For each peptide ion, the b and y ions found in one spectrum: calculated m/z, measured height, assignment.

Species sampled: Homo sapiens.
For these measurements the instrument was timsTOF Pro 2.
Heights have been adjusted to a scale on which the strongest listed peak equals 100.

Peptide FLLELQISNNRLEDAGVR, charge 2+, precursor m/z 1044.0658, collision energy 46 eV
-----
402.2459 ... 100 <y4>
517.2729 ... 9 <y5>
646.3155 ... 9 <y6>
744.4291 ... 42 <b6>
1343.7026 ... 9 <y12>
1441.8162 ... 22 <b12>
1685.8857 ... 28 <b14>
-----

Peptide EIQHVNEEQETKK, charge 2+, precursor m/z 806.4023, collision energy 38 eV
-----
275.2078 ... 27 <y2>
508.2514 ... 25 <b4>
607.3198 ... 100 <b5>
633.3566 ... 11 <y5>
762.3992 ... 67 <y6>
1005.4847 ... 70 <y8>
1241.6121 ... 25 <y10>
1465.6918 ... 36 <b12>
1482.7546 ... 22 <y12>
-----

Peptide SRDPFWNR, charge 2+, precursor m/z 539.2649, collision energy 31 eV
-----
244.1404 ... 12 <b2>
289.1619 ... 11 <y2>
359.1674 ... 73 <b3>
456.2201 ... 11 <b4>
475.2412 ... 31 <y3>
603.2885 ... 27 <b5>
622.3096 ... 26 <y4>
719.3624 ... 100 <y5>
789.3679 ... 13 <b6>
834.3893 ... 15 <y6>
903.4108 ... 25 <b7>
-----

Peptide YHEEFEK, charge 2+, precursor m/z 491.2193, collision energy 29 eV
-----
276.1554 ... 38 <y2>
301.1295 ... 100 <b2>
423.2238 ... 61 <y3>
430.1721 ... 74 <b3>
552.2664 ... 59 <y4>
559.2147 ... 89 <b4>
681.3090 ... 90 <y5>
706.2831 ... 32 <b5>
818.3679 ... 42 <y6>
835.3257 ... 10 <b6>
-----

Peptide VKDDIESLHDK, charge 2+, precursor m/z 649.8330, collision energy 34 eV
-----
228.1707 ... 21 <b2>
343.1976 ... 49 <b3>
399.1987 ... 100 <y3>
458.2245 ... 18 <b4>
512.2827 ... 66 <y4>
571.3086 ... 48 <b5>
599.3148 ... 11 <y5>
700.3512 ... 46 <b6>
728.3574 ... 19 <y6>
841.4414 ... 27 <y7>
900.4673 ... 27 <b8>
956.4683 ... 38 <y8>
1037.5262 ... 42 <b9>
1071.4952 ... 63 <y9>
1152.5531 ... 32 <b10>
-----

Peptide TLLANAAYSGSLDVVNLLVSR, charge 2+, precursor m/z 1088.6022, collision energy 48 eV
-----
328.2231 ... 92 <b3>
361.2194 ... 89 <y3>
399.2602 ... 25 <b4>
474.3035 ... 12 <y4>
513.3031 ... 58 <b5>
584.3402 ... 58 <b6>
587.3875 ... 100 <y5>
655.3774 ... 64 <b7>
701.4304 ... 96 <y6>
800.4988 ... 42 <y7>
818.4407 ... 67 <b8>
899.5673 ... 40 <y8>
905.4727 ... 81 <b9>
1014.5942 ... 30 <y9>
1049.5262 ... 27 <b11>
1127.6783 ... 51 <y10>
1214.7103 ... 40 <y11>
1271.7318 ... 51 <y12>
1277.6372 ... 12 <b13>
1358.7638 ... 20 <y13>
1521.8271 ... 36 <y14>
1592.8643 ... 12 <y15>
1663.9014 ... 25 <y16>
-----